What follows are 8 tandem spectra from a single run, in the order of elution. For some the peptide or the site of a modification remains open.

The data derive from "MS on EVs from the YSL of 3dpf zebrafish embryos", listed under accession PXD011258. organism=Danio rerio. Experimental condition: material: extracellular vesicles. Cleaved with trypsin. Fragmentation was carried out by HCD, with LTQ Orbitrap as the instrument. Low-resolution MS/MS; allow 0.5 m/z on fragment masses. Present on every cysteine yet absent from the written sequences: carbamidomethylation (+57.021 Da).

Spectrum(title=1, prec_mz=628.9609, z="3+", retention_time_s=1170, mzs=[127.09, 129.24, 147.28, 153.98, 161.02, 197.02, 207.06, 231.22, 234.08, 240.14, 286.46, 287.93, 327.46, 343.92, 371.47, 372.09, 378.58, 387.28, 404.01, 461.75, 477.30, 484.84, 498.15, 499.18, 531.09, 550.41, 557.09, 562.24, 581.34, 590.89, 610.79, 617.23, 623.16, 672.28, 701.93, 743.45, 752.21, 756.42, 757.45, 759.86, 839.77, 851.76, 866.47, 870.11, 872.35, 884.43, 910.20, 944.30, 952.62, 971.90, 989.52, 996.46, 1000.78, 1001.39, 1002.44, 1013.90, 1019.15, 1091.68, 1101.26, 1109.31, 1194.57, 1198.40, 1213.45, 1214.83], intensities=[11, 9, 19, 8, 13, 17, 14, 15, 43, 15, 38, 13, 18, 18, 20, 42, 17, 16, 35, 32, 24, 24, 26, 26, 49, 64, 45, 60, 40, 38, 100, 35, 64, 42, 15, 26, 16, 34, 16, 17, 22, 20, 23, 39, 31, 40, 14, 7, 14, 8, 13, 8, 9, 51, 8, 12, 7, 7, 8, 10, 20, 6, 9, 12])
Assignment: [Acetyl]-RQSEEAEEQANSHLSK
Confidence in the match: moderate, 80%
Other contenders: anything else (very weak, 20%)
Marked peaks: p-H2O(3+) (623.16), b8 (1001.39), y2 (234.08), b5 (672.28), b6(2+) (372.09), y8 (884.43), b15(2+) (870.11), y7 (756.42), b7 (872.35), b6 (743.45), y8-H2O (866.47), y7+i (757.45), y11 (1213.45), b8+i (1002.44), y9-NH3 (996.46)

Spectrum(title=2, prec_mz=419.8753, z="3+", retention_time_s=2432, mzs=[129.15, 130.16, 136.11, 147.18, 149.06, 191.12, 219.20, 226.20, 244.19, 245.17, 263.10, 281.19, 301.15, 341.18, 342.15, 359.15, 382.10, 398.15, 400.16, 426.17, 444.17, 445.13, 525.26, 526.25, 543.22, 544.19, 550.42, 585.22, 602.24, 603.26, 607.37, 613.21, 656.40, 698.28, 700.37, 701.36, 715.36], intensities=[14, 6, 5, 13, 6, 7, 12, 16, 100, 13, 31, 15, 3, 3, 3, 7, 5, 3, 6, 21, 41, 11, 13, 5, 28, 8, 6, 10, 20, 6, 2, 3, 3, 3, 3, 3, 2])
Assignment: [Acetyl]-THYVINEDPK
Confidence in the match: strong, 90%
Formula: C56H84N14O19; Precursor error: +0.3 ppm; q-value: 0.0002
Marked peaks: y2 (244.19), b3 (444.17), b2-H2O (263.10), b4 (543.22), b3-H2O (426.17), y5 (602.24), y2-H2O (226.20), b2 (281.19), y1-H2O (129.15), y1 (147.18), b4-H2O (525.26), b3+i (445.13), y5-NH3 (585.22), b4+i (544.19), y3 (359.15), y5+i (603.26), Imm-Y (136.11), b4-H2O+i (526.25), b5 (656.40), y6-NH3 (698.28), y3-NH3 (342.15), y3-H2O (341.18), y6 (715.36)

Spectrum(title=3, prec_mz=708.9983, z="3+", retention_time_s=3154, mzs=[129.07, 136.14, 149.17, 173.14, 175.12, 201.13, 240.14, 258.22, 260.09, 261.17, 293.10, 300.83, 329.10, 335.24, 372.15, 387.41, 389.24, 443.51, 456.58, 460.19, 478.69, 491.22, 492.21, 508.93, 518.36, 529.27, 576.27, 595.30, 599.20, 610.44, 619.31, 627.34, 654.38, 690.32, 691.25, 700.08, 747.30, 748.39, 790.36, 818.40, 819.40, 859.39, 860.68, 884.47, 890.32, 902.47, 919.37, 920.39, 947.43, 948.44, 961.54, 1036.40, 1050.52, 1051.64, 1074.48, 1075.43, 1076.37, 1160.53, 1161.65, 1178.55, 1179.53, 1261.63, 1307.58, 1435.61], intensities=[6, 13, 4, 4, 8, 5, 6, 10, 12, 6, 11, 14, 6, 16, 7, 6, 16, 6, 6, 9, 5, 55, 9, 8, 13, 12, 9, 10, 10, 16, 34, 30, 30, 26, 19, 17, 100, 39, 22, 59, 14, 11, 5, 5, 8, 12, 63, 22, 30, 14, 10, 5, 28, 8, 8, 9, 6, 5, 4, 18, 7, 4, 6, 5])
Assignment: none found

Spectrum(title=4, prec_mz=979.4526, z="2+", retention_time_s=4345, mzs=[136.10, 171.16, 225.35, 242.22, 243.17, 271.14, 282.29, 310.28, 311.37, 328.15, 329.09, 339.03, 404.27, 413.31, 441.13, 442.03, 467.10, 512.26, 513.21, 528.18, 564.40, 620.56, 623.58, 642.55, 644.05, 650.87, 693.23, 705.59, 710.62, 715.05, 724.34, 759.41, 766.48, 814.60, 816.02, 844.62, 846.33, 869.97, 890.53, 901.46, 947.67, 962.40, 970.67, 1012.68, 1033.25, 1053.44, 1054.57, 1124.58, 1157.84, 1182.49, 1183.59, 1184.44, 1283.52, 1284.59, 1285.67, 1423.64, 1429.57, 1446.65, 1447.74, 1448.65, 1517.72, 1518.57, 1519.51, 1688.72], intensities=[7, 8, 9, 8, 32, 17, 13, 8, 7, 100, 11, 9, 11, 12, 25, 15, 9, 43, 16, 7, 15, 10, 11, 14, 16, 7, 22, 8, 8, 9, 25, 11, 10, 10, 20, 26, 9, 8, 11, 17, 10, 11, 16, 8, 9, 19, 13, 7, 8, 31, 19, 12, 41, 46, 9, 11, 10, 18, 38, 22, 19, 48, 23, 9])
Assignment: [Acetyl]-DIGLAYTETCVECTKR
Confidence in the match: moderate, 75%
Other contenders: anything else (very weak, 25%)
Marked peaks: b3 (328.15), b5 (512.26), y10 (1283.52), a2 (243.17), y9 (1182.49), y14(2+) (844.62), b4 (441.13), y5 (693.23), y13(2+) (816.02), y12 (1517.72), y8 (1053.44), y9+i (1183.59), y11 (1446.65), b2 (271.14), b5+i (513.21), p-H2O(2+) (970.67), y4 (564.40), y10(2+) (642.55), y8+i (1054.57), a4 (413.31), y3 (404.27), y12(2+) (759.41), y11-NH3 (1429.57), Imm-Y (136.10)

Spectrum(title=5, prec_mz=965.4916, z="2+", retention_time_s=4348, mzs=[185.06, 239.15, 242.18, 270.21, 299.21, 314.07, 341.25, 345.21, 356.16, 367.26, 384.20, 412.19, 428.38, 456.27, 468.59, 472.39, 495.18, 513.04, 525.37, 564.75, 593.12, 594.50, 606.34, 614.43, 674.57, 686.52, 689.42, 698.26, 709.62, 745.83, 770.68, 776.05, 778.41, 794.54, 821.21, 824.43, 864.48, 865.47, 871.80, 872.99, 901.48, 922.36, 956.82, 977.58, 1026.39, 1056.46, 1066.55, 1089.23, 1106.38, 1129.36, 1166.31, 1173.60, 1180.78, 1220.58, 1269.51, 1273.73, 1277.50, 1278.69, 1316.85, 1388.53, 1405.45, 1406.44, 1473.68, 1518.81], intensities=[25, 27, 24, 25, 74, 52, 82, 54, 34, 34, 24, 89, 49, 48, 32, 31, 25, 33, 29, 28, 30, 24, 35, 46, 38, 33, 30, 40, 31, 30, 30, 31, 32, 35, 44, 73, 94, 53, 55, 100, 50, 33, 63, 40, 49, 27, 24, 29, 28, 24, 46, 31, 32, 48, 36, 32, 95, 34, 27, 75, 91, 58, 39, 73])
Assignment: ILNALQGNEISTS[Formyl]TDPTK
Confidence in the match: very weak, 25%
Other contenders: ILNALQGNEIS[Formyl]TSTDPTK (very weak, 20%); ILNALQGNEISTST[Formyl]DPTK (very weak, 20%); ILNALQGNEIST[Formyl]STDPTK (very weak, 20%)
Marked peaks under the best match: y12 (1277.50), y8 (864.48), y13 (1405.45), b4 (412.19), b3 (341.25), b8 (824.43), y14 (1518.81), p-H2O(2+) (956.82), y13+i (1406.44), y3 (345.21), y8+i (865.47), y11 (1220.58), y9 (977.58), y12+i (1278.69), b5 (525.37), y10 (1106.38), a4 (384.20), b10 (1066.55)

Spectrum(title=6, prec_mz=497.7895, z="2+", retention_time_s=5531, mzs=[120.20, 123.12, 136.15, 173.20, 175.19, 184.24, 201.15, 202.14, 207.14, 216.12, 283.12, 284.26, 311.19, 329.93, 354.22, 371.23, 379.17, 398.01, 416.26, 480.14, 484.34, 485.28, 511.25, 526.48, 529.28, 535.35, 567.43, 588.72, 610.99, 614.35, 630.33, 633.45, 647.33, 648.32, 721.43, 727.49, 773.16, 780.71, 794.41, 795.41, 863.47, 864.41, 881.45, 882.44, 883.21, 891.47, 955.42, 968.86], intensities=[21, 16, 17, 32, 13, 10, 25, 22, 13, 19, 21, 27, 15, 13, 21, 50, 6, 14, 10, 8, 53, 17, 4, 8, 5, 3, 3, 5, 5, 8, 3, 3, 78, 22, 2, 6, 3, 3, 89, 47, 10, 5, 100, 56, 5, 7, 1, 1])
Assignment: ISFYLPVR
Confidence in the match: very strong, 99%
Formula: C49H75N11O11; Precursor error: -0.3 ppm; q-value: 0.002; Specificity: one end was not made by the enzyme
Marked peaks: y7 (881.45), y6 (794.41), y5 (647.33), y7+i (882.44), y4 (484.34), y3 (371.23), y6+i (795.41), a2 (173.20), b2 (201.15), y5+i (648.32), y3-NH3 (354.22), Imm-F (120.20), Imm-Y (136.15), y4+i (485.28), y6(2+) (398.01), y1 (175.19), y7-H2O (863.47), b4 (511.25), y5-NH3 (630.33), b6 (721.43)

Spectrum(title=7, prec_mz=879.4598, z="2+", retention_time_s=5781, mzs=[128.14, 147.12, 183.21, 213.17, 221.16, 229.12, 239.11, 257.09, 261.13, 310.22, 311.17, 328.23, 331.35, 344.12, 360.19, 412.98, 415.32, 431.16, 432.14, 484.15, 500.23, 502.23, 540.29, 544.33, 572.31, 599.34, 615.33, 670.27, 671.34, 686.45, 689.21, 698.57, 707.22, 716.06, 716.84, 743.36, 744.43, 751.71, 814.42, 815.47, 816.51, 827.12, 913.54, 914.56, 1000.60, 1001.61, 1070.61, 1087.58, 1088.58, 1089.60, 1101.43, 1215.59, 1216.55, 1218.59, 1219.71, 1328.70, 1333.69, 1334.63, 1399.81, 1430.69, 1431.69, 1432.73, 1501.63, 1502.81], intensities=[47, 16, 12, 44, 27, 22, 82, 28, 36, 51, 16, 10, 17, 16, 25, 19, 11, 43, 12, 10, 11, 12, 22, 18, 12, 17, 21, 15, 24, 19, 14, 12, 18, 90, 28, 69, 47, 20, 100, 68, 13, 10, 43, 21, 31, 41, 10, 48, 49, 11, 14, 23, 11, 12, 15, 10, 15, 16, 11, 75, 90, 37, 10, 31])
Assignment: [Acetyl]-ITAPDMSSVAGAANVAIK
Confidence in the match: moderate, 65%
Other contenders: anything else (very weak, 35%)
Marked peaks: y9 (814.42), y15(2+) (716.06), b2-H2O (239.11), y15 (1430.69), y8 (743.36), b3-H2O (310.22), y12 (1087.58), a1 (128.14), y10 (913.54), y11 (1000.60), b2 (257.09), b6 (671.34), b5 (540.29), a2 (229.12), y6 (615.33), y10+i (914.56), y7 (686.45), y5 (544.33), y3 (331.35), y1 (147.12), y14+i (1334.63), y14 (1333.69), y13 (1218.59), y12-NH3 (1070.61), y16 (1501.63), b14 (1328.70), b3 (328.23)

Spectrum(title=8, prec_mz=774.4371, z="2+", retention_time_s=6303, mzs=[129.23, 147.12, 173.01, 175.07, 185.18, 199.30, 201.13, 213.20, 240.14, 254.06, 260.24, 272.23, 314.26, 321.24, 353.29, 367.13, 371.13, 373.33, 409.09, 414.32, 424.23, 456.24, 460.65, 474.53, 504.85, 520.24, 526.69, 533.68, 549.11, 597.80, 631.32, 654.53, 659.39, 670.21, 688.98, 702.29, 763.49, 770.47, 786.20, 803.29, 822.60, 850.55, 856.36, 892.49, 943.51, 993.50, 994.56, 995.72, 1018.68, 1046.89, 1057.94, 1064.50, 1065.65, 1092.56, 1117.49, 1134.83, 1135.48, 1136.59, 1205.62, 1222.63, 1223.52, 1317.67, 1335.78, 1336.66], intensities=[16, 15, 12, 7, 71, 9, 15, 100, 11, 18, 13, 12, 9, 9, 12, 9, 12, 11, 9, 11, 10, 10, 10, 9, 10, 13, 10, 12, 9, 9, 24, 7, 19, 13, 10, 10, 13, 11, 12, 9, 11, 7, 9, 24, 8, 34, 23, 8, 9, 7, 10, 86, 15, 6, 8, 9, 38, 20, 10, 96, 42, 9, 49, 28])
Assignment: VLLSAATENT[Formyl]FLLK
Confidence in the match: strong, 90%
Formula: C71H118N16O22; Precursor error: -0.7 ppm; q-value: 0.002
Marked peaks: b2 (213.20), y11 (1222.63), y9 (1064.50), a2 (185.18), y12 (1335.78), y11+i (1223.52), y10 (1135.48), y8 (993.50), y12+i (1336.66), y7 (892.49), y5-H2O (631.32), y8+i (994.56), y10+i (1136.59), y9+i (1065.65), y1 (147.12), y2 (260.24), y4 (520.24), y6 (763.49), y3 (373.33), y11-NH3 (1205.62), a5 (456.24), y12-H2O (1317.67), y10-H2O (1117.49)